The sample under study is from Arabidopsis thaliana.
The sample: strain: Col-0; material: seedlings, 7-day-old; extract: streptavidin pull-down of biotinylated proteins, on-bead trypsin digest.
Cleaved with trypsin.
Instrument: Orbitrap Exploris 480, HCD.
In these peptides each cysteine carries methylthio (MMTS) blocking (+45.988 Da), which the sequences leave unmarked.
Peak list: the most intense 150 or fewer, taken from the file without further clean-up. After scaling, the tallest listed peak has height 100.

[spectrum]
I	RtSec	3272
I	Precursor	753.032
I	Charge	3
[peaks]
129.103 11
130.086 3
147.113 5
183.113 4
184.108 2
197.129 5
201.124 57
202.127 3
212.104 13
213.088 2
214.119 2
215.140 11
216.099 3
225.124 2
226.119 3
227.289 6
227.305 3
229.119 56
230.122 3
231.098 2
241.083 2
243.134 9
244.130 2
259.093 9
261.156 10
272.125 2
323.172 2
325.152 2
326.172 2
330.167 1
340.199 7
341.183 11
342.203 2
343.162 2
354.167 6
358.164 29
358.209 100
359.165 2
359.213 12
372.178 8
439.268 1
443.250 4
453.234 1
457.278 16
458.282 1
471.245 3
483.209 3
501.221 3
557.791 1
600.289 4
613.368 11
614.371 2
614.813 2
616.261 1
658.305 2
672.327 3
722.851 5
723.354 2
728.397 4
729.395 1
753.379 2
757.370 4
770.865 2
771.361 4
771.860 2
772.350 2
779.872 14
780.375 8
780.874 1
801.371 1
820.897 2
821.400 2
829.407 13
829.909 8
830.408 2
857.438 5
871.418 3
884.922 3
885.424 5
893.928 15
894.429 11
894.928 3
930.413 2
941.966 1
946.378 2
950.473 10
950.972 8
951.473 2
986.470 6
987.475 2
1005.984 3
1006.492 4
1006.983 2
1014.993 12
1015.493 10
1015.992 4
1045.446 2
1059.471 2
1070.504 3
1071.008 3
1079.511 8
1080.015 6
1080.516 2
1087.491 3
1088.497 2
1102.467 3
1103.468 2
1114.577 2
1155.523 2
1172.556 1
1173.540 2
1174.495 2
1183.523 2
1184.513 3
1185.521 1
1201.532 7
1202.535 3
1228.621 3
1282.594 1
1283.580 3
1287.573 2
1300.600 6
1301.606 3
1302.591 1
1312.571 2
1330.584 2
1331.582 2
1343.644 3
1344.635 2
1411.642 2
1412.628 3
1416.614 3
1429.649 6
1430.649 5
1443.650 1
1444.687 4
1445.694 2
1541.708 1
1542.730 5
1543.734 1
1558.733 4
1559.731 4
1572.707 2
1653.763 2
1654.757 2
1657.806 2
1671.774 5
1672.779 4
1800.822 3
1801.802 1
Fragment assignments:
  129.103 y1-H2O
  130.086 y1-NH3
  147.113 y1
  184.108 PN-CO internal
  197.129 VP internal
  201.124 a2
  202.127 a2 isotope
  212.104 PN internal
  214.119 VN internal
  215.140 EI-CO internal
  216.099 NT internal
  225.124 EI-H2O internal
  229.119 b2
  230.122 b2 isotope
  231.098 EE-CO internal
  241.083 EE-H2O internal
  243.134 EI internal
  244.130 y2-NH3
  259.093 EE internal
  261.156 y2
  272.125 DGV internal
  325.152 EVN-H2O internal
  330.167 a3
  340.199 y3-H2O
  341.183 y3-NH3
  342.203 IEV internal
  343.162 EVN internal
  354.167 EEI-H2O internal
  358.164 b3
  358.209 y3
  359.165 b3 isotope
  359.213 y3 isotope
  372.178 EEI internal
  439.268 y4-H2O
  443.250 a4
  453.234 b4-H2O
  457.278 y4
  458.282 y4 isotope
  471.245 b4
  501.221 EEIE internal
  557.791 y10^2+
  600.289 b5
  613.368 y6
  614.371 y6 isotope
  614.813 y11^2+
  672.327 y12^2+
  722.851 y13^2+
  723.354 y13^2+ isotope
  728.397 y7
  729.395 y7 isotope
  770.865 y14-H2O^2+
  771.361 y14-NH3^2+
  771.860 y14-NH3^2+ isotope
  779.872 y14^2+
  780.375 y14^2+ isotope
  780.874 y14^2+ 2nd isotope
  820.897 y15-NH3^2+
  821.400 y15-NH3^2+ isotope
  829.407 y15^2+
  829.909 y15^2+ isotope
  830.408 y15^2+ 2nd isotope
  857.438 y8
  884.922 y16-H2O^2+
  885.424 y16-H2O^2+ isotope
  893.928 y16^2+
  894.429 y16^2+ isotope
  894.928 y16^2+ 2nd isotope
  950.473 y17^2+
  950.972 y17^2+ isotope
  951.473 y17^2+ 2nd isotope
  1005.984 y18-H2O^2+
  1006.492 y18-H2O^2+ isotope
  1014.993 y18^2+
  1015.493 y18^2+ isotope
  1015.992 y18^2+ 2nd isotope
  1070.504 y19-H2O^2+
  1071.008 y19-H2O^2+ isotope
  1079.511 y19^2+
  1080.015 y19^2+ isotope
  1080.516 y19^2+ 2nd isotope
  1114.577 y10
  1228.621 y11
  1343.644 y12
  1444.687 y13
  1445.694 y13 isotope
  1541.708 y14-NH3
  1558.733 y14
  1559.731 y14 isotope
  1657.806 y15
  1800.822 b16
What it could be:
1. VEEIEVNTDNKEEDGVVPNK 99%
Modified residues: none
Molecular formula: C94H153N25O39
Theoretical neutral mass: 2256.0758 Da
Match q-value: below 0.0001
Observed mass: 2256.074 Da
Stretches of unproven order: K11-E12, G15-V16